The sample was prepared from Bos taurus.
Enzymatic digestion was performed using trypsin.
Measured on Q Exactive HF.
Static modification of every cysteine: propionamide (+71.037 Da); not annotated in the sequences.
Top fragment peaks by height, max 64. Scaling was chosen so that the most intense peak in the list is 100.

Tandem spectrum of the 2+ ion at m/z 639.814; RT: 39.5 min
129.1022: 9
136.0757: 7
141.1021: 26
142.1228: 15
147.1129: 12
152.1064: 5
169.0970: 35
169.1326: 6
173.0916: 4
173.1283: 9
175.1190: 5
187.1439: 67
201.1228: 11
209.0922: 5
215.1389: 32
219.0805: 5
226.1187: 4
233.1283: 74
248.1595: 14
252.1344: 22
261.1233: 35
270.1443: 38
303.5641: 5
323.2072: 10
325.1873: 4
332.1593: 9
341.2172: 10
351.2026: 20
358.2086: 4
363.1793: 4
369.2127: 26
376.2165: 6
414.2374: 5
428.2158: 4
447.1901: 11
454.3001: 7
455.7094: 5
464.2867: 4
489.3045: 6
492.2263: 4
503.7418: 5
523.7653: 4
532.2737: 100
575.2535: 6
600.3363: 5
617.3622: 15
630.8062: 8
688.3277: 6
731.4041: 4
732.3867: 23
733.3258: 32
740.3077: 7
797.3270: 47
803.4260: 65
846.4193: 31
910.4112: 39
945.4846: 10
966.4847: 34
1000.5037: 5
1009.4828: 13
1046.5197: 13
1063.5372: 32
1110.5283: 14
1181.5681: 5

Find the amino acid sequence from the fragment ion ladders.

In neutral form, the 2+ precursor at m/z 639.814 has a mass of 1277.613 Da.

y ions read from the C-terminal end; the starting point is water plus a proton (19.018):
y1 175.1190: +156.1012 = R
y3 363.1793: +188.0603 = a mass that would fit G + M, or S + T
y4 492.2263: +129.0470 = E
y6 740.3077: +248.0814 = a mass that would fit M(+15.99) + T
y7 797.3270: +57.0193 = G
y8 910.4112: +113.0842 = L/I
y9 1009.4828: +99.0716 = V
y10 1110.5283: +101.0455 = T
y11 1181.5681: +71.0398 = A
Taking the last y ion from MH+ leaves 97.05 = P

b ladder, starting at 1.007 for a proton, read from the N-terminus:
b2 169.0970: +168.0897 = a mass that would fit A + P
b3 270.1443: +101.0473 = T
b4 369.2127: +99.0684 = V

Putting the steps together: PATVLG{248.0814}E{188.0603}R. This is not a full sequence. Read L as L or I.

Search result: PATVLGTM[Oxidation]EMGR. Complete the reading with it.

248.0814 Da is TM[Oxidation], whose residues add up to 248.083.
188.0603 Da is MG, whose residues add up to 188.062.
Calculated mass 1277.611 Da; observed 1277.613 Da.

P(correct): 95%
Other candidates: PATVLGTMEM[Oxidation]GR [5%]
Fragment assignments for the first candidate: {"a2": 141.1021, "b2": 169.0970, "y1": 175.1190, "b3-H2O": 252.1344, "b3": 270.1443, "a4": 341.2172, "b4-H2O": 351.2026, "y3": 363.1793, "b4": 369.2127, "y8++": 455.7094, "b5-H2O": 464.2867, "y4": 492.2263, "parent-H2O++": 630.8062, "y7-CH4SO": 733.3258, "y6": 740.3077, "y7": 797.3270, "y8-CH4SO": 846.4193, "y8": 910.4112, "y9-CH4SO": 945.4846, "y9": 1009.4828, "y10": 1110.5283, "y11": 1181.5681}